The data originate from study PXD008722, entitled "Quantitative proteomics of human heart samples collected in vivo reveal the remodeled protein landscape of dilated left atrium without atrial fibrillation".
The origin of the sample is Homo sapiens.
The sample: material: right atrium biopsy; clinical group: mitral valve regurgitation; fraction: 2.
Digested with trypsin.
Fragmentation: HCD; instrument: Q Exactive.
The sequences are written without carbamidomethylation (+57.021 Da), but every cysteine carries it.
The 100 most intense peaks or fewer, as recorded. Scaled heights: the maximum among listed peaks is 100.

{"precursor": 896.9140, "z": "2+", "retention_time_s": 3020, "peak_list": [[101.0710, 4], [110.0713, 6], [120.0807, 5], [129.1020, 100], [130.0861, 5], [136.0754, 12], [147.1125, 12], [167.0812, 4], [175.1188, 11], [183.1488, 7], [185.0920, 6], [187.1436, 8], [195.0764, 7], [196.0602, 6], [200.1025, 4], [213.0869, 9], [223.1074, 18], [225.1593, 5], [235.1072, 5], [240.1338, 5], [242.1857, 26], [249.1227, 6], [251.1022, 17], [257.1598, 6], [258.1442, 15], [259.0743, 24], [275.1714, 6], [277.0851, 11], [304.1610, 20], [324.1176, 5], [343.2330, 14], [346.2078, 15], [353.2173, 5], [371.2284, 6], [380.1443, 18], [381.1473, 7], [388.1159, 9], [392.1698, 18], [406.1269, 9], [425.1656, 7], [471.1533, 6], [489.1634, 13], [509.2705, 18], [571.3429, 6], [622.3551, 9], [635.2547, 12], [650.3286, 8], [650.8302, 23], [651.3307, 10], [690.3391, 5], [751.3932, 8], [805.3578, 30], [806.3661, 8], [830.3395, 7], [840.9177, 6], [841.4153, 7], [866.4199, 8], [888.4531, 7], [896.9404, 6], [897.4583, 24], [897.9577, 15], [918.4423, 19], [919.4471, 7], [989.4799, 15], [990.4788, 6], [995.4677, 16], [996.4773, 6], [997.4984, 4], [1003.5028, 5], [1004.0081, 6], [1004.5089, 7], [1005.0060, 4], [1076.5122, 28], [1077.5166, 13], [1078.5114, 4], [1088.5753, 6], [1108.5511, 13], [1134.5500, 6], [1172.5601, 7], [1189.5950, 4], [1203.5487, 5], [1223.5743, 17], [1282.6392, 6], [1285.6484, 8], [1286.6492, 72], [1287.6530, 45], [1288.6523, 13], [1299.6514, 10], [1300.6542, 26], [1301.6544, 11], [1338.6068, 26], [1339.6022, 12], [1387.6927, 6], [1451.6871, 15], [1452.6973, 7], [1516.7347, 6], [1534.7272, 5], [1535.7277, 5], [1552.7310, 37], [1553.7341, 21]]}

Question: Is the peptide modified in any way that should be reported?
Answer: Yes, the peptide is modified: oxidation on M2.

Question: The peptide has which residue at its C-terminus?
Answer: Arginine, symbol R.

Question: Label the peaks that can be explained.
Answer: y(1) = 175.1188 | y(3) = 392.1698 | y(5) = 635.2547 | y(7) = 805.3578 | y(8) = 918.4423 | y(9) = 989.4799 | y(10) = 1076.5122 | y(11) = 1189.5950 | y(13) = 1387.6927 | y(14) = 1516.7347 | b(2) = 277.0851 | b(3) = 406.1269 | y(11)-NH3 = 1172.5601 | b(2)-CH4SO = 213.0869 | b(2)-H2O = 259.0743 | b(3)-H2O = 388.1159 | b(4)-H2O = 489.1634 | immonium Q = 101.0710 | y(7) M+1 = 806.3661 | y(8) M+1 = 919.4471 | y(9) M+1 = 990.4788 | y(10) M+1 = 1077.5166 | y(10) M+2 = 1078.5114

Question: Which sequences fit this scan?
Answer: EM[+15.9949]ETPLSALGIQDGCR
Chance of being right: 99%
Alternatives: n/a

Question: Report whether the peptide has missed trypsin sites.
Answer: Missed sites: 0.

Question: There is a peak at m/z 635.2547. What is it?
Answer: The peak at m/z 635.2547 is assigned to y(5), which represents the last 5 residues (QDGCR), charge 1+.